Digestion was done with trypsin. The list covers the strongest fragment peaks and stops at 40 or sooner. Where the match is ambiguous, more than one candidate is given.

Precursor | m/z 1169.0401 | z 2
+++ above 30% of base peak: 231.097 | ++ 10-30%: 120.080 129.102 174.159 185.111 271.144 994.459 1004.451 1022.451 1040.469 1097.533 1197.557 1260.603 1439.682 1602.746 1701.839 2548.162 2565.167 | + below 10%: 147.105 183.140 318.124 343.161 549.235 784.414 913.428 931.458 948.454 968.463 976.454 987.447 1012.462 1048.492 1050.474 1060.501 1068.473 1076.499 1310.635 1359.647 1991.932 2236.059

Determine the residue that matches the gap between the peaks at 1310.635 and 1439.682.
Observed 129.047, residue mass 129.043, matched to glutamate (E).

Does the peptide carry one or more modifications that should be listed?
Negative.

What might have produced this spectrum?
LDNPSGSLEFHLEYVFNGSPD (prob. 0.99)

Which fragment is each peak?
y2	231.097
b13	1439.682
F immonium	120.080
b14	1602.746
b11	1197.557
b12	1310.635
b3	343.161
b10	1060.501
b9	913.428

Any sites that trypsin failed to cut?
No missed sites.

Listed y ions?
y2.

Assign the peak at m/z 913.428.
The identity of the m/z 913.428 peak is b9: the first 9 residues (LDNPSGSLE), charge 1+.

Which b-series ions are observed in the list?
b3, b9, b10, b11, b12, b13 and b14.